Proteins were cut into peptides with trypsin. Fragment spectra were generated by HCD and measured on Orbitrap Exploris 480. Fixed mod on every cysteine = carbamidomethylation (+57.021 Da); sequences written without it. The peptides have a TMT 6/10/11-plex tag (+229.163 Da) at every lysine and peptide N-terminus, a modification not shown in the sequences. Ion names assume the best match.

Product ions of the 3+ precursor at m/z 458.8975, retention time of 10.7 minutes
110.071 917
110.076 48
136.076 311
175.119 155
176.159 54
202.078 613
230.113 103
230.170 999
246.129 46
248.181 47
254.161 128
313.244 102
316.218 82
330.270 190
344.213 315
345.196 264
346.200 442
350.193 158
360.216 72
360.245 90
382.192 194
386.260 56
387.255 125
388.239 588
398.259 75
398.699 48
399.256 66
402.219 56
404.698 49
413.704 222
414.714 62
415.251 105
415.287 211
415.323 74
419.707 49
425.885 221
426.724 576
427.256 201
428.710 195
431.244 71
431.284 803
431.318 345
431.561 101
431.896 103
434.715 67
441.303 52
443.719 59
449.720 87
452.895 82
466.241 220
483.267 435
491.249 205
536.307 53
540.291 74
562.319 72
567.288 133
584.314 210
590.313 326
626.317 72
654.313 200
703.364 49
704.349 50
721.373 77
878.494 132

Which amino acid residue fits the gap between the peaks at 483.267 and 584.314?
A gap of 101.047 fits threonine (T), residue mass 101.048.

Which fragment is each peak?
imm. H (110.071) | imm. Y (136.076) | y2 (230.113) | intact tag (230.170) | a1 (316.218) | b1 (344.213) | precursor-H2O(3+) (452.895) | y4-NH3 (466.241) | y4 (483.267) | b2 (491.249) | y5-NH3 (567.288) | y5 (584.314) | b3-CH4SO (590.313) | a3 (626.317) | b3 (654.313) | y6-H2O (703.364) | y6-NH3 (704.349) | y6 (721.373)

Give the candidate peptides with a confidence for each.
1. NM[Oxidation]YHTPRPN - 0.99

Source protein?
ATPase (EG352_18190, A0A1Z3W7V6, Chryseobacterium indologenes), residues 184 to 192 (not unique: other genes encoding it, 2).

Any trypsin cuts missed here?
No missed cleavages.

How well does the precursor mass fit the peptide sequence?
Since the calculated m/z is 458.8977, the error works out to -0.5 ppm.